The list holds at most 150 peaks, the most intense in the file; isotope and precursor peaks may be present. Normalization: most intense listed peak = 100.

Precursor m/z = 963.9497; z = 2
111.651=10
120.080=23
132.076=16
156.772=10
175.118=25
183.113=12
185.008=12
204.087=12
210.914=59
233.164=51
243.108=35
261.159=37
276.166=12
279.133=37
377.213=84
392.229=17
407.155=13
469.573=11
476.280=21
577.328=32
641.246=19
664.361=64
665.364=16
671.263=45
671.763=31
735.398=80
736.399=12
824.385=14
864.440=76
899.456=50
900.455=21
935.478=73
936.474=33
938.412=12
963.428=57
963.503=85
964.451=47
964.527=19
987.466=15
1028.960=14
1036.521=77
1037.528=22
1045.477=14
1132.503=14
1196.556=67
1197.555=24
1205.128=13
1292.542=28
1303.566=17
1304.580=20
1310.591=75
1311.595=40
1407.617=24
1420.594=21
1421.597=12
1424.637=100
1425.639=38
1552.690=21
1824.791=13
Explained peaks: 175.118 -> y(1), 276.166 -> y(2), 377.213 -> y(3), 476.280 -> y(4), 577.328 -> y(5), 664.361 -> y(6), 735.398 -> y(7), 864.440 -> y(8), 935.478 -> y(9), 1036.521 -> y(10), 1196.556 -> y(11), 1310.591 -> y(12), 1424.637 -> y(13), 1552.690 -> y(14), 261.159 -> b(2), 1407.617 -> y(13)-NH3, 233.164 -> a(2), 243.108 -> internal NQ, 120.080 -> Imm-F, 665.364 -> y(6) iso1, 736.399 -> y(7) iso1, 936.474 -> y(9) iso1, 1037.528 -> y(10) iso1, 1197.555 -> y(11) iso1, 1311.595 -> y(12) iso1, 1425.639 -> y(13) iso1
Best match: LFNQNNC(+57.02)TAEASTVTTR [99%]
Mods: carbamidomethylation on C7
Monoisotopic mass: 1925.8901 Da
Bond coverage: 15 of 16
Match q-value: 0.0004
Protein match: Uncharacterized protein LOC116287357 (LOC116287357, A0A6P8H0D8)
Residues: 138-154
Order not fixed by the main ion series: L1-F2

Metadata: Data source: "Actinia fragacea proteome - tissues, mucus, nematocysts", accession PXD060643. This one is from Actinia fragacea. Sample conditions: material: nematocysts; extract: SDT buffer protein extract, trypsin digest. For digestion, trypsin was used. The experiment used Q Exactive HF as its mass spectrometer.